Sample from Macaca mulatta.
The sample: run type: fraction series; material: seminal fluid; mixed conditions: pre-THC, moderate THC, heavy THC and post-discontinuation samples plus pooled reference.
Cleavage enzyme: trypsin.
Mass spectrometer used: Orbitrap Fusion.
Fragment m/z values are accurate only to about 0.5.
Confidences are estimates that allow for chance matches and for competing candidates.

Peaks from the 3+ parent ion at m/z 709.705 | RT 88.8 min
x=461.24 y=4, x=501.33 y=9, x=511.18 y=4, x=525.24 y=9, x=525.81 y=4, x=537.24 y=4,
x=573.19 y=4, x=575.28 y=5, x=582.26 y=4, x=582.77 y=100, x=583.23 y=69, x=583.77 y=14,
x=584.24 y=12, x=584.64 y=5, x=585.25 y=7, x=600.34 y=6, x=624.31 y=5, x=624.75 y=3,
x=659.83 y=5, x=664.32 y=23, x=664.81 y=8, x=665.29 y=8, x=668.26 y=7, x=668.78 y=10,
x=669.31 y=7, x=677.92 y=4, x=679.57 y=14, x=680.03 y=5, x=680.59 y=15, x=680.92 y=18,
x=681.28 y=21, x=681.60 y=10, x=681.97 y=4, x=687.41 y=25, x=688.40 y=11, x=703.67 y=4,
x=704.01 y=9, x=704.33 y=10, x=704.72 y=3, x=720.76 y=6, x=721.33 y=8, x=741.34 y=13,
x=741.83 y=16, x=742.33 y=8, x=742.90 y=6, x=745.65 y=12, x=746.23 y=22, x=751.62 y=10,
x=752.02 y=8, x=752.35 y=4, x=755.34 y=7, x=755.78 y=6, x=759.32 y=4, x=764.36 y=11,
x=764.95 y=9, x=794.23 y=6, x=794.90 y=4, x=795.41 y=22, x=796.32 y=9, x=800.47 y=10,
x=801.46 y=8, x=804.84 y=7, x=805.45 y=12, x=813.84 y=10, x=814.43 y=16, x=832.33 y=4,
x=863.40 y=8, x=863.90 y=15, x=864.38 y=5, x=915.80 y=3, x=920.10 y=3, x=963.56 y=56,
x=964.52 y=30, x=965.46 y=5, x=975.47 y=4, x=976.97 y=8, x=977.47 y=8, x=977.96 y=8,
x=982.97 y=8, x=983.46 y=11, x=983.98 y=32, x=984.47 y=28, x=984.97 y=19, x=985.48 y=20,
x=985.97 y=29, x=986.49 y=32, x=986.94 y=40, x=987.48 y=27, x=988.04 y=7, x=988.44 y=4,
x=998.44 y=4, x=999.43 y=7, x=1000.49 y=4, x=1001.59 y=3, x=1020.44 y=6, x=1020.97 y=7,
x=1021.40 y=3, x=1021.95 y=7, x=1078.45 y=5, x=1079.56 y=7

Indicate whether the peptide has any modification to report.
Yes, the peptide carries a TMTpro tag on the N-terminus and carbamidomethylation on C4.

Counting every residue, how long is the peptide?
Its length is 15 residues.

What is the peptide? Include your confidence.
[TMTpro]-RMPC[Carbamidomethyl]AEDYLSVVLNR [0.99]

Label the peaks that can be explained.
y4 = 501.33, y5 = 600.34, y6 = 687.41, y7 = 800.47, y8 = 963.56, b1 = 461.24, b6^2+ = 525.24, b7^2+ = 582.77, b8^2+ = 664.32, b10^2+ = 764.36, b11^2+ = 813.84, b12^2+ = 863.40, b14^2+ = 976.97, parent-H2O^3+ = 704.01, y6 iso1 = 688.40, y8 iso1 = 964.52

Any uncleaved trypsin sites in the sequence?
The number of missed sites is 1: after R1.

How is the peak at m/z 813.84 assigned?
Identity of m/z 813.84: b11^2+ - the first 11 residues (RMPCAEDYLSV), charge 2+.